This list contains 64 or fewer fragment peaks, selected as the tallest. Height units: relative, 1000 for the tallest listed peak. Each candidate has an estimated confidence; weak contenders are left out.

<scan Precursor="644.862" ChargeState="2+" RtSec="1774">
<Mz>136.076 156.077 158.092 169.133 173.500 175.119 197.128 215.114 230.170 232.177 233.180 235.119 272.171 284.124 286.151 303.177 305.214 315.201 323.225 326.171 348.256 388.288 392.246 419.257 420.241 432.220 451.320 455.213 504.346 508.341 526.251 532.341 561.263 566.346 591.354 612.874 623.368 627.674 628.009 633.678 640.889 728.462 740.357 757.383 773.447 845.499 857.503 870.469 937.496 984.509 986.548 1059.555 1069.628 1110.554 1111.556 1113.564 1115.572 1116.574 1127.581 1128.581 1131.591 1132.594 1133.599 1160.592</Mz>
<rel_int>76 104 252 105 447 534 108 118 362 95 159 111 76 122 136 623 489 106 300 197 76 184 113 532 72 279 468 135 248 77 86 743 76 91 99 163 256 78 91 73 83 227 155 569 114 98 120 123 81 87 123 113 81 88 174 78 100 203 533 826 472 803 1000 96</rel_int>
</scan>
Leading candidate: (tmtpro)-NLPVEEAGR
Match probability: 0.99
Modified residues: a TMTpro tag on the N-terminus
Intensity explained: 39%
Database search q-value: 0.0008
From protein: Catalase (Cat, P04762)
Annotated peaks:
- 158.092: y1-NH3
- 175.119: y1
- 215.114: y2-NH3
- 286.151: y3-NH3
- 303.177: y3
- 305.214: intact tag
- 326.171: int PVE
- 419.257: b1
- 432.220: y4
- 455.213: int PVEE
- 504.346: a2
- 526.251: int PVEEA
- 532.341: b2
- 561.263: y5
- 728.462: b4
- 740.357: y7-NH3
- 757.383: y7
- 857.503: b5
- 870.469: y8
- 986.548: b6

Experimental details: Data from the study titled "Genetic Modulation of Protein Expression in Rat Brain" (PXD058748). The analysed material came from Rattus norvegicus. The sample: material: whole brain. Digestion protease: trypsin. The fragmentation method was HCD, and the measurements were made on Orbitrap Fusion.